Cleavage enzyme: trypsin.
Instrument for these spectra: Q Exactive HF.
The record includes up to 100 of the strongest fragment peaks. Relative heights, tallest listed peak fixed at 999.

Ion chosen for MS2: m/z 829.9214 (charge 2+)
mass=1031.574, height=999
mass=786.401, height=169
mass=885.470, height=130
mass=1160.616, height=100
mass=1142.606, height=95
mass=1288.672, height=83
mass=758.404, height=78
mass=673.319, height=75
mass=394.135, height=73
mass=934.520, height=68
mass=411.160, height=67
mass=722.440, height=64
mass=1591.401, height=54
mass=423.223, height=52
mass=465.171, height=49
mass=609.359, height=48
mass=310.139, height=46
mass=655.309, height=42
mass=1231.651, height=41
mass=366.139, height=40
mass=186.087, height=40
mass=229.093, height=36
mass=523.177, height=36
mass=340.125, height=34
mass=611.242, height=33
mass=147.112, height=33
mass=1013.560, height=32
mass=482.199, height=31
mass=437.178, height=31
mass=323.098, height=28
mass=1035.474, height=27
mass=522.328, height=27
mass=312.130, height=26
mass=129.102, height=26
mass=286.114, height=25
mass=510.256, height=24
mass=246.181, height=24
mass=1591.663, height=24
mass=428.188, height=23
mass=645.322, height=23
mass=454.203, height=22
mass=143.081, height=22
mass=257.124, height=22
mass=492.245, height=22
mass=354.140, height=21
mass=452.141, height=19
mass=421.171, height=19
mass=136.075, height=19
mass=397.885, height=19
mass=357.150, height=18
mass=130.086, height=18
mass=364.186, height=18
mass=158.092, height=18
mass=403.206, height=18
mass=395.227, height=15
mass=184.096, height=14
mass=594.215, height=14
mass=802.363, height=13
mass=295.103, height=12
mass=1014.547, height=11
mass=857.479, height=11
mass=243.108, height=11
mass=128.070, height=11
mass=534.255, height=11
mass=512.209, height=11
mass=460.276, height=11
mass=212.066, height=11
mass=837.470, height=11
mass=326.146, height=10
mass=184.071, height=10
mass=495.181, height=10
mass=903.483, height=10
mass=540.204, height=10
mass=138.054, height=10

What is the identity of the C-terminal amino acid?
Lysine [K].

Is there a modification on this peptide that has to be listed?
None.

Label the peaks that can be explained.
{"y9+": 1031.574, "y10+": 1160.616, "y10-H2O+": 1142.606, "y12+": 1288.672, "PPDLSY internal": 673.319, "y8+": 934.520, "b5-NH3+": 411.160, "y6+": 722.440, "PPDL internal": 423.223, "y5+": 609.359, "PPD internal": 310.139, "y11+": 1231.651, "AN internal": 186.087, "NN internal": 229.093, "b7-NH3+": 611.242, "y1+": 147.112, "y9-H2O+": 1013.560, "b6-NH3+": 482.199, "y4+": 522.328, "y1-H2O+": 129.102, "NNG internal": 286.114, "PPDLS internal": 510.256, "y2+": 246.181, "b5+": 428.188, "b2+": 143.081, "b3+": 257.124, "b4-NH3+": 354.140, "imm. Y": 136.075, "ANNG internal": 357.150, "y1-NH3+": 130.086, "LSY internal": 364.186, "AN-CO internal": 158.092, "y9-NH3+": 1014.547, "NGA internal": 243.108, "y7+": 837.470}

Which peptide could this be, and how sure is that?
#1 AANNGAEPPDLSYIVK [0.99]